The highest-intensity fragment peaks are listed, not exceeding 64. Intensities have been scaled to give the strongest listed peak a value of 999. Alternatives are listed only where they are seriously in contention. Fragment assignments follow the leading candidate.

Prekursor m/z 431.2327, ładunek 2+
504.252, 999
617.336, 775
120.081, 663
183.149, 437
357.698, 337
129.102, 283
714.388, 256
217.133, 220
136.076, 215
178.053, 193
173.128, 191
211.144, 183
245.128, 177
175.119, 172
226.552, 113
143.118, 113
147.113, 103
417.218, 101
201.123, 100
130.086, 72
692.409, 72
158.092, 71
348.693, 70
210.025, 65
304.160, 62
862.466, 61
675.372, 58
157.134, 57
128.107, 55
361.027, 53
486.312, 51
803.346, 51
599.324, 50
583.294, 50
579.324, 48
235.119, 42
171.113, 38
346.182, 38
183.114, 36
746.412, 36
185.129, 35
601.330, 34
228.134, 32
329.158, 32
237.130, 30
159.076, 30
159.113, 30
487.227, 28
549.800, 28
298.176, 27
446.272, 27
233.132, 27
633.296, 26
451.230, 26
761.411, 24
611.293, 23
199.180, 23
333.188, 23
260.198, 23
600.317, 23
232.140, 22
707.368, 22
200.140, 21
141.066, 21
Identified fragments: 120.08: immonium F | 141.07: int SA-H2O | 158.09: y1-NH3 | 159.08: int SA | 173.13: int LS-CO | 175.12: y1 | 183.11: int LS-H2O | 183.15: int PL-CO | 201.12: int LS | 211.14: int PL | 217.13: a2 | 232.14: y2 | 245.13: b2 | 298.18: int PLS | 329.16: y3-NH3 | 346.18: y3 | 348.69: y7-H2O 2+ | 357.70: y7 2+ | 417.22: y4 | 487.23: y5-NH3 | 504.25: y5 | 599.32: y6-H2O | 617.34: y6 | 714.39: y7
What it could be:
  FPLSANGR: 0.99
Elemental formula: C38H60N12O11; Calculated monoisotopic mass: 860.4505 Da; Precursor error: +0.5 ppm; Intensity explained: 68%; Cleavages seen: 7 of 7; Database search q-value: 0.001; Taxon: Fervidobacterium pennivorans; Neutral mass: 860.451 Da; Order not fixed by the main ion series: none

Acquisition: Taxonomy: Fervidobacterium pennivorans DSM 9078. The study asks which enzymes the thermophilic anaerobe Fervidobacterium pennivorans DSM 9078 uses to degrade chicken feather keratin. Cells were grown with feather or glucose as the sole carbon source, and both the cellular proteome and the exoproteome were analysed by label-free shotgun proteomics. Experimental condition: strain: DSM 9078; genome: CP003260. Cleaved with trypsin. Acquisition was done on Orbitrap Exploris 480.